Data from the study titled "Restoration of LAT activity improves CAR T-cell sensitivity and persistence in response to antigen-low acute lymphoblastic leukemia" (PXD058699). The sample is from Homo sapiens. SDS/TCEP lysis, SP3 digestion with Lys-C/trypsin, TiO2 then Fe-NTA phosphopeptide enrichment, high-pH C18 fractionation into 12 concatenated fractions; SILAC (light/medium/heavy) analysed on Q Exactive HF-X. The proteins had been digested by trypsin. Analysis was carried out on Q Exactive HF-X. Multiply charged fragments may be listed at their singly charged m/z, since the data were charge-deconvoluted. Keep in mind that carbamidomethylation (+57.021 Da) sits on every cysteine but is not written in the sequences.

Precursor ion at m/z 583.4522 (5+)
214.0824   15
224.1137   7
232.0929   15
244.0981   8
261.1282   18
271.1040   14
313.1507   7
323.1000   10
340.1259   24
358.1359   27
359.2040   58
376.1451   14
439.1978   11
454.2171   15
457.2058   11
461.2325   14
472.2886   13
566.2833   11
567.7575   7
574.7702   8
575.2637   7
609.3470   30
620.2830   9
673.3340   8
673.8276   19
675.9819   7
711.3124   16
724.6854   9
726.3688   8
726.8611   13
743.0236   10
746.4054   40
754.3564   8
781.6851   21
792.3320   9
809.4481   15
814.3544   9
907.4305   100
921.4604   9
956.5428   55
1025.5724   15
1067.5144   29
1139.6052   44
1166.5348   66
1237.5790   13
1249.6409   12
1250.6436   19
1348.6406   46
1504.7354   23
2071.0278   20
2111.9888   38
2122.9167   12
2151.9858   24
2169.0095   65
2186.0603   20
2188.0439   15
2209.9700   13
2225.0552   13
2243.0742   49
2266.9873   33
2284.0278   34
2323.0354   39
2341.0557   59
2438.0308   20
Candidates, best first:
  SGSGSVGN[Deamidated]GSS[Phospho]RYSPSQNS[Phospho]PIHHIPSR (prob. 0.90)
Chemical formula: C113H179N39O48P2 | Monoisotopic mass: 2912.2240 Da | Precursor mass error: +0.2 ppm | Share of listed intensity explained: 44% | Cleavages seen: 11 of 26 | Taxon: Homo sapiens | Neutral mass: 2912.225 Da | Stretches of unproven order: S1-S3, G4-S5, V6-N8, S11-Q17, N18-S19, P20-I21, P25-R27
Assigned peaks: 214.0824 (b3-H2O) | 232.0929 (b3) | 271.1040 (b4-H2O) | 313.1507 (PSQ internal) | 358.1359 (b5-H2O) | 359.2040 (y3) | 376.1451 (b5) | 457.2058 (b6-H2O) | 472.2886 (y4) | 609.3470 (y5) | 746.4054 (y6) | 956.5428 (y8) | 1025.5724 (y9-H3PO4) | 1139.6052 (y10-H3PO4) | 1237.5790 (y10) | 2111.9888 (y18-H3PO4) | 2122.9167 (y17) | 2169.0095 (y19-H3PO4) | 2209.9700 (y18) | 2266.9873 (y19) | 2284.0278 (y20-H3PO4) | 2341.0557 (y21-H3PO4)